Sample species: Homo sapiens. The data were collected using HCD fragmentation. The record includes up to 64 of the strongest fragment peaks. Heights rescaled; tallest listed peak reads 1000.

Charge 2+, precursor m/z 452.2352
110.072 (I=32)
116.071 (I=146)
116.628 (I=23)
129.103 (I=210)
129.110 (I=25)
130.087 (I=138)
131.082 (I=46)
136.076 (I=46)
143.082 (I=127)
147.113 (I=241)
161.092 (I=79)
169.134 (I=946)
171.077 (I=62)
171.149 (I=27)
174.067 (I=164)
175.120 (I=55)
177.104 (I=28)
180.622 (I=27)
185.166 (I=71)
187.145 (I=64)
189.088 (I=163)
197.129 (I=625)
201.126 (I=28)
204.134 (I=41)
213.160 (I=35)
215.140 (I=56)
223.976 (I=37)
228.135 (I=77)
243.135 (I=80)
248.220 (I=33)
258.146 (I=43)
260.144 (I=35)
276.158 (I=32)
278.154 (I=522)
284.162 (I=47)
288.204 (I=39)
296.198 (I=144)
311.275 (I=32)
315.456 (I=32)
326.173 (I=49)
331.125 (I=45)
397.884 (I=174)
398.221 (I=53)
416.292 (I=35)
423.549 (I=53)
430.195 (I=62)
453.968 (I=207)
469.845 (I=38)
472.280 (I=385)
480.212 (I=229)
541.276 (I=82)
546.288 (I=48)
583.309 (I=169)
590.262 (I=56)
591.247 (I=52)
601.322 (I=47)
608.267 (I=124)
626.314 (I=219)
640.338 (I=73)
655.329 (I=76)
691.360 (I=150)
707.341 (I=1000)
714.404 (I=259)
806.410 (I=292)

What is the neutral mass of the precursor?
902.456 Da, where the mass equals 2 times (m/z − 1.00728).

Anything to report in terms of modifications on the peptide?
Yes. Modification entry: oxidation on M5.

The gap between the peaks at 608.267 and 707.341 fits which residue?
Gap of 99.074 observed, consistent with residue mass 99.068 for valine (V).

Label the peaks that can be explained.
129.103 (y1-H2O+), 130.087 (y1-NH3+), 147.113 (y1+), 169.134 (a2+), 197.129 (b2+), 204.134 (y2+), 228.135 (int VQ), 296.198 (b3+), 480.212 (y4+), 590.262 (y5-H2O+), 591.247 (y5-NH3+), 608.267 (y5+), 707.341 (y6+), 806.410 (y7+)

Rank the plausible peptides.
PVVQM[Oxidation]EGK (prob. 99%)

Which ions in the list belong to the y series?
y1, y2, y4, y5, y6 and y7.